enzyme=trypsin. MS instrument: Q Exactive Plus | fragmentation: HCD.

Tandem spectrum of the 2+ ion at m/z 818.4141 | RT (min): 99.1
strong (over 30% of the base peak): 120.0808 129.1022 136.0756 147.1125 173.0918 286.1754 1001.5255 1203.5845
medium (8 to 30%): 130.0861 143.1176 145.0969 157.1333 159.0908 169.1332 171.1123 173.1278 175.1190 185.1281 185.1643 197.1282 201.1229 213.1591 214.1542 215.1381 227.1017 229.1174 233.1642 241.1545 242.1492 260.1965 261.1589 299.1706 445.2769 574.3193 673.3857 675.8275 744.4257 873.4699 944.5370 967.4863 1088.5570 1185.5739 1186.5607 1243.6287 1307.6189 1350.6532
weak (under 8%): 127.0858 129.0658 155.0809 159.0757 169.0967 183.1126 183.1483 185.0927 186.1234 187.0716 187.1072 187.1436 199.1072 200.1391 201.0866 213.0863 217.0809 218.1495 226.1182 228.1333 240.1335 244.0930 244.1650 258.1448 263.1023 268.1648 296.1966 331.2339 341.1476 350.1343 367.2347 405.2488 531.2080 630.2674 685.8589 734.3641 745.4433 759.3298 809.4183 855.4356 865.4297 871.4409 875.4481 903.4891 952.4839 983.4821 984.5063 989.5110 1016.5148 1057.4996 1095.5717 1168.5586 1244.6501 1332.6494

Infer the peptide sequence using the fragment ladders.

Precursor at m/z 818.4141 and 2+, hence neutral mass 1634.814 Da.

The y series is read from the C-terminus and starts from water plus a proton (19.018):
y1 147.1125: +128.0947 = K
y2 260.1965: +113.0840 = L/I
y3 331.2339: +71.0374 = A
y4 445.2769: +114.0430 = N
y5 574.3193: +129.0424 = E
y6 673.3857: +99.0664 = V
y7 744.4257: +71.0400 = A
y8 873.4699: +129.0442 = E
y(n) 1001.5255: +128.0556 = perhaps Q, or A + G (order unknown)
y(n) 1088.5570: +87.0315 = S
y(n) 1203.5845: +115.0275 = maybe D
y(n) 1350.6532: +147.0687 = F
Whole peptide (MH+) minus the last y ion: 285.17 = perhaps V + W (order unknown)

b ladder from the N-terminus, baseline proton = 1.007:
b2 173.0918: +172.0845 = perhaps A + T (order unknown)
b3 286.1754: +113.0836 = L/I

What the steps support is [172.0845]LF[115.0275]S[128.0556]EAVENALK; they leave the rest open. L is written for L/I.

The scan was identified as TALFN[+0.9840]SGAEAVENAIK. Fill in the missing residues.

TA weighs 172.085, for the gap of 172.0845.
N[+0.9840] weighs 115.027, for the gap of 115.0275.
GA weighs 128.059, for the gap of 128.0556.
Calculated mass 1634.815 Da; observed 1634.814 Da.

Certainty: confident, 99%
Assigned peaks: [(120.08, "immonium F"), (129.07, "int. GA"), (129.10, "y1-H2O"), (130.09, "y1-NH3"), (143.12, "int. AV-CO"), (145.10, "a2"), (147.11, "y1"), (155.08, "b2-H2O"), (157.13, "int. AL-CO"), (171.11, "int. AV"), (173.09, "b2"), (185.13, "int. AL"), (201.09, "int. AE"), (201.12, "int. VE-CO"), (229.12, "int. VE"), (233.16, "int. LF-CO"), (244.09, "int. EN"), (260.20, "y2"), (261.16, "int. LF"), (263.10, "int. FN[+0.9840]"), (268.16, "b3-H2O"), (286.18, "b3"), (299.17, "int. NAI"), (331.23, "y3"), (350.13, "int. FN[+0.9840]S"), (445.28, "y4"), (574.32, "y5"), (673.39, "y6"), (675.83, "y13^2"), (744.43, "y7"), (873.47, "y8"), (984.51, "y10-NH3"), (1001.53, "y10"), (1088.56, "y11"), (1185.57, "y12-H2O"), (1186.56, "y12-NH3"), (1203.58, "y12"), (1332.65, "y13-H2O"), (1350.65, "y13")]